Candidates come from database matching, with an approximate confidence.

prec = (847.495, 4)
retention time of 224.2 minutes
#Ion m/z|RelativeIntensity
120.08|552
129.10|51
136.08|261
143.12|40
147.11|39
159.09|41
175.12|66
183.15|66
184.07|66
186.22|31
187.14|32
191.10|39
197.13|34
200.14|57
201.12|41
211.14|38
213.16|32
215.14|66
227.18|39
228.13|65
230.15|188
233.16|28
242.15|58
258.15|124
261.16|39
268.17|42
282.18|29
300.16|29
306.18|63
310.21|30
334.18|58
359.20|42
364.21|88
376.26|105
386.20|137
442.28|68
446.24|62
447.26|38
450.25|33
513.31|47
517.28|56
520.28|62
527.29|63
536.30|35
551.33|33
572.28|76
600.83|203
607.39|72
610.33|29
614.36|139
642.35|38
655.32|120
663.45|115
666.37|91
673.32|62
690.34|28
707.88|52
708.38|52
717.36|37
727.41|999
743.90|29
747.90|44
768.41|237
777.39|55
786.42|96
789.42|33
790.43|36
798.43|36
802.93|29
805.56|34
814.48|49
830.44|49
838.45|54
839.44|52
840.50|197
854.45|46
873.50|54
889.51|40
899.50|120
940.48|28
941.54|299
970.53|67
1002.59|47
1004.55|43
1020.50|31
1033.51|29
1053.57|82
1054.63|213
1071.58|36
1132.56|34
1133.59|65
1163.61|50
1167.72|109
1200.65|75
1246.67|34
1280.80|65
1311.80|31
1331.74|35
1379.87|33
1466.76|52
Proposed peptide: (+57.02)-SLQWTIIATFLYTEIAVVLLLTLPIASPSR
Assignment confidence: tentative
Neutral mass: 3385.951 Da
Labelled peaks:
y7: 727.41
immonium F: 120.08
y9: 941.54
immonium Y: 136.08
b6-H2O: 768.41
y10: 1054.63
y8: 840.50
a2: 230.15
b3: 386.20
b2: 258.15
b7: 899.50
b5-H2O: 655.32
y11: 1167.72
b6: 786.42
y7^2+: 364.21
b9-H2O: 1053.57
b4: 572.28
b10-H2O: 1200.65
b8: 970.53
y1: 175.12
int. TI: 215.14
int. LP-CO: 183.15
y12: 1280.80
y4: 446.24
int. LQ: 242.15
y5: 517.28
y3: 359.20
immonium W: 159.09
int. II: 227.18
int. FL: 261.16
int. LP: 211.14
b9: 1071.58
b11: 1331.74
int. TI-H2O: 197.13
y13: 1379.87
int. TI-CO: 187.14
int. VL: 213.16
int. PIA: 282.18
int. FL-CO: 233.16

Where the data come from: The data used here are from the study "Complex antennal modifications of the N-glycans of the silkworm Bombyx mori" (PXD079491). Sample from Bombyx mori. Experimental condition: extract: HILIC glycopeptide enrichment, trypsin in-solution digest. Proteolysis: trypsin. Instrument: Q Exactive HF; fragmentation: HCD.